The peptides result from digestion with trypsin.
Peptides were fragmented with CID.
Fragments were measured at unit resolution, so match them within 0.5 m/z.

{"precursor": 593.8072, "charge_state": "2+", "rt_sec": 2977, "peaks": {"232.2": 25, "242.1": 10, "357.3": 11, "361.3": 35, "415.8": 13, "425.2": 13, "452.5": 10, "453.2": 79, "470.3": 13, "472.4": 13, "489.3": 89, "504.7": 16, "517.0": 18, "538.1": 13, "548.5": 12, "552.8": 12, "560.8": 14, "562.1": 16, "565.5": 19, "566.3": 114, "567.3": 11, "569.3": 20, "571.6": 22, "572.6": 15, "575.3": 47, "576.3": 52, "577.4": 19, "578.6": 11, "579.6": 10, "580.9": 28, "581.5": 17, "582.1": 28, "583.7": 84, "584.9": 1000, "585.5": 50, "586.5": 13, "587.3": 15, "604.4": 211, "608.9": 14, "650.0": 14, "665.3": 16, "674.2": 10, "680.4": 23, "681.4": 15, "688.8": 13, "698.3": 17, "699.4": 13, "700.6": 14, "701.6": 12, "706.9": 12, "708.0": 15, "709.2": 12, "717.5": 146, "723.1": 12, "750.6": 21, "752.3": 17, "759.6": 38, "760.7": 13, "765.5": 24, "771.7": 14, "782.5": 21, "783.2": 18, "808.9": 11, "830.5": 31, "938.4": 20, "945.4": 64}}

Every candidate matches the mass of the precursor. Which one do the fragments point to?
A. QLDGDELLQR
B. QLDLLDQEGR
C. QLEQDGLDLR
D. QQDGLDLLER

B. Matched b and y ion counts: 6 for A, 13 for B, 3 for C and 0 for D.

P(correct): 0.99
Ions assigned: 232.2 [y(2)], 361.3 [y(3)], 453.2 [b(4)-NH3], 489.3 [y(4)], 566.3 [b(5)-NH3], 567.3 [b(5)-NH3 13C], 584.9 [precursor-H2O(2+)], 604.4 [y(5)], 680.4 [b(6)-H2O], 717.5 [y(6)], 830.5 [y(7)], 945.4 [y(8)]